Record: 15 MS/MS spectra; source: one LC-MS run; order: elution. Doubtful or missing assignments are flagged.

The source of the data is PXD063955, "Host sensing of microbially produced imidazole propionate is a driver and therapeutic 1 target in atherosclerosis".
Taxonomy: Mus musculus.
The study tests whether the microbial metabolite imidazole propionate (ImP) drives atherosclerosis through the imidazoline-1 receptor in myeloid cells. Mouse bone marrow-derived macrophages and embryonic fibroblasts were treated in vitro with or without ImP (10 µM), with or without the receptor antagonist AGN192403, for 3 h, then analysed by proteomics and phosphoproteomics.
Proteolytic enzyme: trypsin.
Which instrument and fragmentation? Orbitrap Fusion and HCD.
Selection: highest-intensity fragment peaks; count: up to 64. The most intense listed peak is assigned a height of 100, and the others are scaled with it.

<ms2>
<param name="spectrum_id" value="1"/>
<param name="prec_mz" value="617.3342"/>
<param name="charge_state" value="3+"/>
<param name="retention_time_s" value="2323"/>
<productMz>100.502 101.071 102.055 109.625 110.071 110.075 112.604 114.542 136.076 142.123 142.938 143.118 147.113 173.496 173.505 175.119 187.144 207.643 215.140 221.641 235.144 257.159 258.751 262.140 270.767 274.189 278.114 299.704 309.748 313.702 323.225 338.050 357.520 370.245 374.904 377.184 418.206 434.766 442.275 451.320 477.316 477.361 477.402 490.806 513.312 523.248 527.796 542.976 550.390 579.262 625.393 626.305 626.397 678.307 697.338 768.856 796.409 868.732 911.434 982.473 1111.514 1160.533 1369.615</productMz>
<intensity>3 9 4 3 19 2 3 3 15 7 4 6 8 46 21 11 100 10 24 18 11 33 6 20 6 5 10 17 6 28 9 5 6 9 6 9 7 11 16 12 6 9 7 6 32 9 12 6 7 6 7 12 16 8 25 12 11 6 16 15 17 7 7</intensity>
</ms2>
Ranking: {"[TMTpro]-HALLEADVAAHQDR": "99%"}
Labelled peaks: 101.071 (imm. Q), 102.055 (imm. E), 110.071 (imm. H), 175.119 (y1), 221.641 (b1²⁺), 257.159 (b2²⁺), 313.702 (b3²⁺), 370.245 (b4²⁺), 418.206 (y3), 434.766 (b5²⁺), 442.275 (b1), 513.312 (b2), 527.796 (b7²⁺), 626.305 (y5), 626.397 (b3), 697.338 (y6), 796.409 (y7), 911.434 (y8), 982.473 (y9), 1111.514 (y10)

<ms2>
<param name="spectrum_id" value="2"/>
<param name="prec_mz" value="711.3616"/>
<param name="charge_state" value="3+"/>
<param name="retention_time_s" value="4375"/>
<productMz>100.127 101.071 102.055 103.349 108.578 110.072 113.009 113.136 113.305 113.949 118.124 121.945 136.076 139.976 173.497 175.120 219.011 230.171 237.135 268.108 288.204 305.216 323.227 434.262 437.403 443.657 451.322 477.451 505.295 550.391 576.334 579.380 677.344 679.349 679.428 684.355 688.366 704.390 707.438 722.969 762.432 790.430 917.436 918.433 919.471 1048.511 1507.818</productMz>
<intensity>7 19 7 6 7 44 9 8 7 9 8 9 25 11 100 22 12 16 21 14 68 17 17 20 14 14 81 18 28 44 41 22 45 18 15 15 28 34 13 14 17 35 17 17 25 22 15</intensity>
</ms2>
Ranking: {"[TMTpro]-EGEGIEEC[Carbamidomethyl]SGTEVK[TMTpro]": "99%"}
Labelled peaks: 102.055 (imm. E), 305.216 (tag ion), 434.262 (b1), 451.322 (y1), 550.391 (y2), 677.344 (b4), 679.428 (y3), 762.432 (a5), 790.430 (b5), 919.471 (b6), 1048.511 (b7)

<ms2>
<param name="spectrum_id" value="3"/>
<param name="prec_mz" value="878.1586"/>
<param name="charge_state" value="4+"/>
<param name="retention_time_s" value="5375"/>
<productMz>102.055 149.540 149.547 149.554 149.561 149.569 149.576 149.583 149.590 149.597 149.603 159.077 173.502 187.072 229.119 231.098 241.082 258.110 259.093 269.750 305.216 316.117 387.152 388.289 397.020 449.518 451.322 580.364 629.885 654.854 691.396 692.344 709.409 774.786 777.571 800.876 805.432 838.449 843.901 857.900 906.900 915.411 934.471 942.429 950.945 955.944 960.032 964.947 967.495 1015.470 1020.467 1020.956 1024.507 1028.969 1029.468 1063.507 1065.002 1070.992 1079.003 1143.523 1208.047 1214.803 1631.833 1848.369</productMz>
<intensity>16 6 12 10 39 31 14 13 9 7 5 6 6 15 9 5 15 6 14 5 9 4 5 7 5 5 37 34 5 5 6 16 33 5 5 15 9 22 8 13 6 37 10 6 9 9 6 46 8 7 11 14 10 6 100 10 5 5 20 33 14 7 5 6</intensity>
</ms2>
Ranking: {"[TMTpro]-EEELEETGNQHNDVEVEEAGEEEEK[TMTpro]": "99%"}
Labelled peaks: 102.055 (imm. E), 159.077 (internal TG), 187.072 (internal GE), 229.119 (internal VE), 231.098 (internal ET), 241.082 (internal EE-H2O), 258.110 (internal EAG), 259.093 (internal EE), 305.216 (tag ion), 316.117 (internal GEE), 387.152 (internal EEAG), 451.322 (y1), 580.364 (y2), 691.396 (y3-H2O), 692.344 (b3), 709.409 (y3), 800.876 (b11²⁺), 805.432 (b4), 838.449 (y4), 857.900 (b12²⁺), 906.900 (b13-NH3²⁺), 915.411 (b13²⁺), 934.471 (b5), 955.944 (b14-H2O²⁺), 964.947 (b14²⁺), 967.495 (y5), 1015.470 (y15-NH3²⁺), 1020.467 (b15-H2O²⁺), 1020.956 (b15-NH3²⁺), 1024.507 (y6), 1029.468 (b15²⁺), 1063.507 (b6), 1079.003 (b16²⁺), 1143.523 (b17²⁺), 1208.047 (b18²⁺)

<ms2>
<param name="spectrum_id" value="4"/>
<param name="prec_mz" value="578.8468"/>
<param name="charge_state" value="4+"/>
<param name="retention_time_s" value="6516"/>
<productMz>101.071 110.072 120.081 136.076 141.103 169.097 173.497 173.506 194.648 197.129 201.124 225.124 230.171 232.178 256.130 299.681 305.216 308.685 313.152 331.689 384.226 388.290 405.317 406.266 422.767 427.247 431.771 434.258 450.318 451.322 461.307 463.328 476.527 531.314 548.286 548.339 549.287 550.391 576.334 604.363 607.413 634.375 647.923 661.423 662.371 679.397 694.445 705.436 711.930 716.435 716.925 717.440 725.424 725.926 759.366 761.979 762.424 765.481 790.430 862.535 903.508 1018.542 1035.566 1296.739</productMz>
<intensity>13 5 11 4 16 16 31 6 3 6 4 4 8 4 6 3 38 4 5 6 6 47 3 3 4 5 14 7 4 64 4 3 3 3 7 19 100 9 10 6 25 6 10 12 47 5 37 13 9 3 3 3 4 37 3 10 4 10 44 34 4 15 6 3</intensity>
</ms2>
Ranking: {"[TMTpro]-EDLQLDK[TMTpro]PASGVK[TMTpro]": "99%"}
Labelled peaks: 101.071 (imm. Q), 141.103 (internal PA-CO), 169.097 (internal PA), 256.130 (internal PAS), 305.216 (tag ion), 313.152 (internal PASG), 406.266 (a1), 422.767 (y6-H2O²⁺), 431.771 (y6²⁺), 434.258 (b1), 451.322 (y1), 548.339 (internal DK[TMTpro]), 549.287 (b2), 550.391 (y2), 607.413 (y3), 634.375 (a3), 647.923 (y7²⁺), 661.423 (internal LDK[TMTpro]), 662.371 (b3), 694.445 (y4), 705.436 (y8²⁺), 716.925 (b7-H2O²⁺), 725.926 (b7²⁺), 761.979 (y9²⁺), 765.481 (y5), 790.430 (b4), 862.535 (y6), 903.508 (b5), 1018.542 (b6)

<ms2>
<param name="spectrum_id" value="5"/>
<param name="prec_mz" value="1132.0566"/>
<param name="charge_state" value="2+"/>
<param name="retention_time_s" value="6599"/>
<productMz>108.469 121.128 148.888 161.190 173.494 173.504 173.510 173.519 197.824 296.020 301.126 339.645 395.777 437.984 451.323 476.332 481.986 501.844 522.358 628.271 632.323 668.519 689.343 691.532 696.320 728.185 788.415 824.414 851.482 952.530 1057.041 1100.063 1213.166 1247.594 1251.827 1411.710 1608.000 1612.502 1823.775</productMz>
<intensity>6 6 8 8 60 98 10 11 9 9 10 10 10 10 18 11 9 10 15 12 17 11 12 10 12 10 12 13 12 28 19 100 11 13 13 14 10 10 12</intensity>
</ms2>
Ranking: {"[TMTpro]-M[Oxidation]EDGVGC[Carbamidomethyl]LETAEEAK[TMTpro]": "90%"}
Labelled peaks: 451.323 (y1), 522.358 (y2), 632.323 (b3-CH4SO), 689.343 (b4-CH4SO), 696.320 (b3), 788.415 (b5-CH4SO), 851.482 (y5), 952.530 (y6), 1100.063 (precursor-CH4SO²⁺), 1247.594 (b9-CH4SO), 1411.710 (y10)

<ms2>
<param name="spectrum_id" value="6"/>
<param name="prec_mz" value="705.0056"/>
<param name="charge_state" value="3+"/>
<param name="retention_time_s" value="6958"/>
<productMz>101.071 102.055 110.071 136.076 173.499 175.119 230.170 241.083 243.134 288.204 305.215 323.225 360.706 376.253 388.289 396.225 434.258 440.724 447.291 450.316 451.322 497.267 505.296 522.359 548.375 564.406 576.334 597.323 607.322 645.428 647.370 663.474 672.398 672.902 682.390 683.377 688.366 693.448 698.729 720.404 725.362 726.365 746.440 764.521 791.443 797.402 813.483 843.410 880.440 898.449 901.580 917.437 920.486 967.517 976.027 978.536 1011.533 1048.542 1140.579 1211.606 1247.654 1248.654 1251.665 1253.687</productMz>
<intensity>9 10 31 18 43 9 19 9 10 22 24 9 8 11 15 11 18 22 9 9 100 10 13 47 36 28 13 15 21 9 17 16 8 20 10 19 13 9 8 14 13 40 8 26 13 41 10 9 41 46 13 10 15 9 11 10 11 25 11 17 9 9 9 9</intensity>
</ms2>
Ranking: {"[TMTpro]-EAAQM[Oxidation]DMVNDGVEDLR": "55%", "[TMTpro]-EAAQMDM[Oxidation]VNDGVEDLR": "35%"}
Too few site-determining ions to place the modification firmly.
Labelled peaks, taking the likeliest candidate: 101.071 (imm. Q), 102.055 (imm. E), 175.119 (y1), 288.204 (y2), 305.215 (tag ion), 434.258 (b1), 505.296 (b2), 576.334 (b3), 688.366 (y6), 917.437 (y8)
Likely co-fragmented peptide: [TMTpro]-EYEATLEEC[Carbamidomethyl]C[Carbamidomethyl]AK[TMTpro] (3+), giving 451.322 (y1), 522.359 (y2), 597.323 (b2), 682.390 (y3), 726.365 (b3), 797.402 (b4), 898.449 (b5), 1011.533 (b6), 1140.579 (b7)

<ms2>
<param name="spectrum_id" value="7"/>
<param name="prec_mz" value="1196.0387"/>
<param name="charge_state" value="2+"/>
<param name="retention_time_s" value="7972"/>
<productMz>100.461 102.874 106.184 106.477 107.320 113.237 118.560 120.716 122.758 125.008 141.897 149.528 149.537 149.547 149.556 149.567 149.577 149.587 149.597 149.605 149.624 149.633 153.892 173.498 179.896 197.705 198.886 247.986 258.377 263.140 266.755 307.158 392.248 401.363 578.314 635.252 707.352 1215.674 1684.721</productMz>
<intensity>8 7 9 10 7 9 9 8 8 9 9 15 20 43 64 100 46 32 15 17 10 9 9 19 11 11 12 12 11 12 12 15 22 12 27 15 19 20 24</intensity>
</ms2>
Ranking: {"[TMTpro]-SADEPMTTFVVC[Carbamidomethyl]NEC[Carbamidomethyl]GNR": "60%", "none of these": "40%"}
Labelled peaks: 392.248 (b1), 578.314 (b3), 635.252 (y5), 707.352 (b4), 1684.721 (y14)

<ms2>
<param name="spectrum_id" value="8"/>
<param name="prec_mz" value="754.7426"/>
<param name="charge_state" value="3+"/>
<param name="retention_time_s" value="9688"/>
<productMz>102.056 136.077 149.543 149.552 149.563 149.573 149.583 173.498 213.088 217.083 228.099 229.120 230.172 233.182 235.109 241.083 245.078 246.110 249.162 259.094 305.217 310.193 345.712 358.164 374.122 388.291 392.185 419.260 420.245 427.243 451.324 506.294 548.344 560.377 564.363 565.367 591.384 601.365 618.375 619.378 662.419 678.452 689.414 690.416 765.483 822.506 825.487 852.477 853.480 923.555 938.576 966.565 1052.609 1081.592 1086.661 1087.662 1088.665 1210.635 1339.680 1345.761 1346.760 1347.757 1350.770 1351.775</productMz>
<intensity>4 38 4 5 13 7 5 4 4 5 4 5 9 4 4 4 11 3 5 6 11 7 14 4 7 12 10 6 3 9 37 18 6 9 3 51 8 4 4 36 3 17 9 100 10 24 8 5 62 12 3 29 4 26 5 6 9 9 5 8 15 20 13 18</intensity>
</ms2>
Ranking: {"[TMTpro]-NSIAYLDEETGSLNK[TMTpro]": "99%"}
Labelled peaks: 102.056 (imm. E), 136.077 (imm. Y), 217.083 (internal DE-CO), 228.099 (internal TGS-H2O), 229.120 (internal LD), 235.109 (internal AY), 241.083 (internal EE-H2O), 245.078 (internal DE), 246.110 (internal TGS), 259.094 (internal EE), 305.217 (tag ion), 358.164 (internal LDE), 374.122 (internal DEE), 392.185 (internal YLD), 419.260 (b1), 451.324 (y1), 506.294 (b2), 548.344 (y2-NH3), 565.367 (y2), 591.384 (a3), 601.365 (b3-H2O), 619.378 (b3), 662.419 (a4), 678.452 (y3), 690.416 (b4), 765.483 (y4), 822.506 (y5), 825.487 (a5), 853.480 (b5), 923.555 (y6), 938.576 (a6), 966.565 (b6), 1081.592 (b7), 1210.635 (b8), 1339.680 (b9)

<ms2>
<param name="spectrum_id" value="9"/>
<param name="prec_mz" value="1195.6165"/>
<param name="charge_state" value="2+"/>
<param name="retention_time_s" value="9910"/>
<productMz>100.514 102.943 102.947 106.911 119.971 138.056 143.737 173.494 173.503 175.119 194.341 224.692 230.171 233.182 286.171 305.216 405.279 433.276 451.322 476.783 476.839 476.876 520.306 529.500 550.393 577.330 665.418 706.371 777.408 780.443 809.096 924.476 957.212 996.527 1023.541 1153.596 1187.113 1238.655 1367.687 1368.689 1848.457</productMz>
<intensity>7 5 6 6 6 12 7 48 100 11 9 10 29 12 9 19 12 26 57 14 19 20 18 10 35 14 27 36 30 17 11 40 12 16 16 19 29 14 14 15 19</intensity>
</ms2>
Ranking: {"[TMTpro]-QSGEAFVELESEDDVK[TMTpro]": "99%"}
Labelled peaks: 305.216 (tag ion), 405.279 (a1), 433.276 (b1), 451.322 (y1), 520.306 (b2), 550.393 (y2), 577.330 (b3), 665.418 (y3), 706.371 (b4), 777.408 (b5), 780.443 (y4), 924.476 (b6), 996.527 (y6), 1023.541 (b7), 1187.113 (precursor-NH3²⁺), 1238.655 (y8), 1367.687 (y9), 1368.689 (y9 M+1)

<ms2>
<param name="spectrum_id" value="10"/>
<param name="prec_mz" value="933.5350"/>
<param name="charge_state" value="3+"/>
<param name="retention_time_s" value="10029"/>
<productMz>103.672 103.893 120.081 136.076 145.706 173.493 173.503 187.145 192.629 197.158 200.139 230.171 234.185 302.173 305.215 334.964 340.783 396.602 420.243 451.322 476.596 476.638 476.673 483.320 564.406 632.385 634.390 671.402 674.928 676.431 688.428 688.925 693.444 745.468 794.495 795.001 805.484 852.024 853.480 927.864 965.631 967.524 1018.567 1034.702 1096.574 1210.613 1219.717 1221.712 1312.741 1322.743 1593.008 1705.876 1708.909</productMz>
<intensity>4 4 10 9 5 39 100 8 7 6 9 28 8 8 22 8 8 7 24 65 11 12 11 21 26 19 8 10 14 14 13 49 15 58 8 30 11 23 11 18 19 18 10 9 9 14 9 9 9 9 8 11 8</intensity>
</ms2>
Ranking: {"[TMTpro]-DLK[TMTpro]PSNLLVNENC[Carbamidomethyl]ELK[TMTpro]": "99%"}
Labelled peaks: 305.215 (tag ion), 420.243 (b1), 451.322 (y1), 483.320 (b3²⁺), 564.406 (y2), 632.385 (b6²⁺), 688.925 (b7²⁺), 693.444 (y3), 745.468 (b8²⁺), 795.001 (b9²⁺), 852.024 (b10²⁺), 853.480 (y4), 927.864 (precursor-NH3³⁺), 965.631 (b3), 967.524 (y5), 1096.574 (y6), 1210.613 (y7)

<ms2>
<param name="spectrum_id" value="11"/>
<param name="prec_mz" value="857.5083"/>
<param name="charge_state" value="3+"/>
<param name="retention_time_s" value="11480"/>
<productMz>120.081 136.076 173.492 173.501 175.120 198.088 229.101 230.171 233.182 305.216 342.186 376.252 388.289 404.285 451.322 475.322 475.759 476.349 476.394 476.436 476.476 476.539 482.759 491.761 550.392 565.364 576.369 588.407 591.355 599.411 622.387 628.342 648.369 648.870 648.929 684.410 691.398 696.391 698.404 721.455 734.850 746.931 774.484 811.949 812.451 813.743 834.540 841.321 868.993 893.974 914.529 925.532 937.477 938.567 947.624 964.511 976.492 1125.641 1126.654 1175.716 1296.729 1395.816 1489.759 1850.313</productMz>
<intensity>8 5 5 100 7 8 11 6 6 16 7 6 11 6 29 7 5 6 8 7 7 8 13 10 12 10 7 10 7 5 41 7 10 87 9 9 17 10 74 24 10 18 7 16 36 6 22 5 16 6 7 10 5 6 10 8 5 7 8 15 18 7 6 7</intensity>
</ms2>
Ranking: {"[TMTpro]-VK[TMTpro]DTEDVPMILVGNK[TMTpro]": "99%"}
Labelled peaks: 229.101 (internal PM), 305.216 (tag ion), 342.186 (internal PMI), 404.285 (b1), 451.322 (y1), 565.364 (y2), 591.355 (b5²⁺), 622.387 (y3), 648.870 (b6²⁺), 698.404 (b7²⁺), 721.455 (y4), 746.931 (b8²⁺), 812.451 (b9²⁺), 834.540 (y5), 868.993 (b10²⁺), 925.532 (b11²⁺), 947.624 (y6), 1175.716 (y8), 1296.729 (b6)

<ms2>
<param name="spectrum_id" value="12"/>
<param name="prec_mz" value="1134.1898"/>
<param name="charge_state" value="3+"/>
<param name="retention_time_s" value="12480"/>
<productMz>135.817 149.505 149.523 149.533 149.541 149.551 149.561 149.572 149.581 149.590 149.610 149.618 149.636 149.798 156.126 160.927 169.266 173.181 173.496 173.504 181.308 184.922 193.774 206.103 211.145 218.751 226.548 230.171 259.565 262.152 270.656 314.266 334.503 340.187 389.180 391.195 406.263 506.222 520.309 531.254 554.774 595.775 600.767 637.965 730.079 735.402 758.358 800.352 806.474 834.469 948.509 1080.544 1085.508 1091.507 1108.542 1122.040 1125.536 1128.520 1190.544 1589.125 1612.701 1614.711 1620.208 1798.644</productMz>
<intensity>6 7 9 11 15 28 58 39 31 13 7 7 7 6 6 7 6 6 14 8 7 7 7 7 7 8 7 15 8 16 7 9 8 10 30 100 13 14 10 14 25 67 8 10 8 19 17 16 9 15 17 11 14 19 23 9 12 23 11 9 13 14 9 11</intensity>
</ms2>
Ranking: {"[TMTpro]-TNTNVNC[Carbamidomethyl]PIEC[Carbamidomethyl]FMPLDVQADRDDSRE": "90%"}
Labelled peaks: 340.187 (internal PIE), 389.180 (y6²⁺), 391.195 (y3), 406.263 (b1), 506.222 (y4), 520.309 (b2), 595.775 (y10²⁺), 735.402 (b4), 758.358 (y13²⁺), 806.474 (a5), 834.469 (b5), 948.509 (b6), 1080.544 (a7), 1091.507 (b7-NH3), 1108.542 (b7), 1128.520 (precursor-NH3³⁺), 1190.544 (y10)

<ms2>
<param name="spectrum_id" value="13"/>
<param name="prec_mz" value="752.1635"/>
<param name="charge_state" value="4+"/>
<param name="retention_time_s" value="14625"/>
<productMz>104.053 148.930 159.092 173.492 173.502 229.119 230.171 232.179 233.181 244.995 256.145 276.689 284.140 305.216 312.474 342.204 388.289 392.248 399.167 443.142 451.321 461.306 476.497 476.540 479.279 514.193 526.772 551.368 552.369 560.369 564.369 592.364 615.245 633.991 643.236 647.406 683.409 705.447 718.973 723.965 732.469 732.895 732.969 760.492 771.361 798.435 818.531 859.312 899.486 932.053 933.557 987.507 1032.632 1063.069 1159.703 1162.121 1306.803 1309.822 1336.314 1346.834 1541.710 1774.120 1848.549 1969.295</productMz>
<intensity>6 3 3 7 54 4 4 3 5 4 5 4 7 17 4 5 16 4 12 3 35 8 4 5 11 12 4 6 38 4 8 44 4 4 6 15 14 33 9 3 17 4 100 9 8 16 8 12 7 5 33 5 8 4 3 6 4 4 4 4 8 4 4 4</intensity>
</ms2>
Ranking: {"[TMTpro]-SSILLDVK[TMTpro]PWDDETDMTK[TMTpro]": "99%"}
Labelled peaks: 104.053 (imm. M), 159.092 (imm. W), 229.119 (internal LD), 256.145 (internal PW-CO), 276.689 (y2²⁺), 284.140 (internal PW), 305.216 (tag ion), 342.204 (internal LLD), 392.248 (b1), 399.167 (internal PWD), 451.321 (y1), 479.279 (b2), 514.193 (internal PWDD), 552.369 (y2), 564.369 (a3), 592.364 (b3), 643.236 (internal PWDDE), 647.406 (internal DVK[TMTpro]), 683.409 (y3), 705.447 (b4), 723.965 (b8-H2O²⁺), 732.969 (b8²⁺), 760.492 (internal LDVK[TMTpro]), 771.361 (y10²⁺), 798.435 (y4), 818.531 (b5), 899.486 (y5), 932.053 (b11²⁺), 933.557 (b6), 987.507 (y11²⁺), 1032.632 (b7), 1162.121 (b15²⁺), 1541.710 (y10)

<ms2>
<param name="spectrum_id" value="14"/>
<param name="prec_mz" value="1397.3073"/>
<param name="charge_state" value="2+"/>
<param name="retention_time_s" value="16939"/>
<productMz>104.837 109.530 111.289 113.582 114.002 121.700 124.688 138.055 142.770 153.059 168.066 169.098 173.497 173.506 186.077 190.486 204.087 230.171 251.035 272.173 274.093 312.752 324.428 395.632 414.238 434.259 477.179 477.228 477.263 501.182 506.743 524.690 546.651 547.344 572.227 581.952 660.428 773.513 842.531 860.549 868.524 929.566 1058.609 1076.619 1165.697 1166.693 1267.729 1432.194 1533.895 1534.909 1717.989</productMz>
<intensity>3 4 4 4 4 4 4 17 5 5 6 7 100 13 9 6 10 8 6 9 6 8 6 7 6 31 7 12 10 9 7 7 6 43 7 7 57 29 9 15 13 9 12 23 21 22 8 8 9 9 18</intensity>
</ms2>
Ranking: {"[TMTpro]-ELILSSEPSPAVTPVTPTTLIAPR": "90%"}
Labelled peaks: 169.098 (internal PA), 272.173 (y2), 434.259 (b1), 547.344 (b2), 660.428 (b3), 773.513 (b4), 842.531 (b5-H2O), 860.549 (b5), 868.524 (y8), 929.566 (b6-H2O), 1058.609 (b7-H2O), 1076.619 (b7), 1165.697 (y11), 1166.693 (y11 M+1), 1533.895 (y15), 1534.909 (y15 M+1), 1717.989 (y17)

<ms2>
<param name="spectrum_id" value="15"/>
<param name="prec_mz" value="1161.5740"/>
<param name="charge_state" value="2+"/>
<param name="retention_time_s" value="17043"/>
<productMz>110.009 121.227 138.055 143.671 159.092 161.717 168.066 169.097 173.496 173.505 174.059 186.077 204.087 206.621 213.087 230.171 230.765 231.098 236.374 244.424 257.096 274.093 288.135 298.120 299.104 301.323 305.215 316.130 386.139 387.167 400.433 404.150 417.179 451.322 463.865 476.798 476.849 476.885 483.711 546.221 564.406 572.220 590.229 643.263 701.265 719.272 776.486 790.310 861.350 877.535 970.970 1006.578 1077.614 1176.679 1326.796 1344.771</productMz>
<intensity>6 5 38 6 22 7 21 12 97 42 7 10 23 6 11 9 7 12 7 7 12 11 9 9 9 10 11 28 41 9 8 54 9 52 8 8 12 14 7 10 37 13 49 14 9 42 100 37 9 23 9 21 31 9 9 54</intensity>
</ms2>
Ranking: {"[Acetyl]-MTEWEAATP[Oxidation]AVAETPDIK[TMTpro]": "99%"}
Labelled peaks: 159.092 (imm. W), 174.059 (b1), 213.087 (internal PD), 231.098 (internal TE), 257.096 (b2-H2O), 288.135 (internal EW-CO), 298.120 (internal EW-H2O), 305.215 (tag ion), 316.130 (internal EW), 386.139 (b3-H2O), 387.167 (internal WEA), 404.150 (b3), 417.179 (internal TEW), 451.322 (y1), 546.221 (internal TEWE), 564.406 (y2), 572.220 (b4-H2O), 590.229 (b4), 701.265 (b5-H2O), 719.272 (b5), 776.486 (y4), 790.310 (b6), 861.350 (b7), 877.535 (y5), 1006.578 (y6), 1077.614 (y7), 1176.679 (y8)